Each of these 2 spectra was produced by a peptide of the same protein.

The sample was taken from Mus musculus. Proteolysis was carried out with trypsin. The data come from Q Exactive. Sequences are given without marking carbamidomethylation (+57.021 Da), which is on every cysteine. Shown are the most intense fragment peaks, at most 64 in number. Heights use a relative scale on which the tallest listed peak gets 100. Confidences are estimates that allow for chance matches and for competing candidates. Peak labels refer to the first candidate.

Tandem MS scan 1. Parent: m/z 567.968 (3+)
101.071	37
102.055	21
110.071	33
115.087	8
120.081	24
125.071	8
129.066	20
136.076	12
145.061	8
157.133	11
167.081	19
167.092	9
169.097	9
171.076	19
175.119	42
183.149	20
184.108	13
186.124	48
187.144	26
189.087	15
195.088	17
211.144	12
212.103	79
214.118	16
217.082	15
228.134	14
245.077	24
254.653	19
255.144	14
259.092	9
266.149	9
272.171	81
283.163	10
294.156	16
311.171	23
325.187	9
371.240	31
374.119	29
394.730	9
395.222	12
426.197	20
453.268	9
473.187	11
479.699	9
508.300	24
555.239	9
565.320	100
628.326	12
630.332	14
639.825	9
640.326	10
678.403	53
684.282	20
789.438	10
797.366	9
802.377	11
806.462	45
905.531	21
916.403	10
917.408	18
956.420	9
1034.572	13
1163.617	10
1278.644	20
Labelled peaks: y1 +R (175.12) | y2 +P (272.17) | y3 +V (371.24) | y3^2 (186.12) | y4 +H (508.30) | y4^2 (254.65) | y5 +G (565.32) | y5^2 (283.16) | y6 +I (678.40) | y7 +Q (806.46) | y8 +V (905.53) | y8^2 (453.27) | y9 +E (1034.57) | y10 +E (1163.62) | y11 +D (1278.64) | y11^2 (639.83) | b2 +LP (211.14) | b3 +N (325.19) | b7 (797.37) | y2-17 (255.14) | y7-17 (789.44) | y7-17^2 (395.22) | a2 (183.15) | int GH-28 (167.09) | int PN-28 (184.11) | int GH (195.09) | int PN (212.10) | int NV (214.12) | int DE-28 (217.08) | int VQ (228.13) | int DE (245.08) | int EE (259.09) | int GHV (294.16) | int PNV (311.17) | int DEE (374.12) | int PNVD (426.20) | int VDEE (473.19) | int PNVDE (555.24) | int PNVDEE (684.28) | imm. Q (101.07) | imm. E (102.06) | imm. H (110.07) | y11^2 iso1 (640.33)
Call: LPNVDEEVQIGHVPR
Assignment confidence: high

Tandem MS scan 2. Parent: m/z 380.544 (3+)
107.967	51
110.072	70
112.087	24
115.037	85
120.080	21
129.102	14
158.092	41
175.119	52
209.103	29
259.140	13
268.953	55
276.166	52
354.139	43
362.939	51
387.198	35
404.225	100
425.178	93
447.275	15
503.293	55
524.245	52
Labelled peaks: y1 +R (175.12) | y2 +T (276.17) | y3 +Q (404.23) | y4 +V (503.29) | b3 +TDH (354.14) | b4 +A (425.18) | b5 +V (524.25) | y1-17 (158.09) | y2-17 (259.14) | y3-17 (387.20) | int HA (209.10) | imm. H (110.07) | imm. R-17 (112.09)
Call: TDHAVLVQTR
Assignment confidence: high

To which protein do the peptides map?
Fibronectin (Fn1, P11276).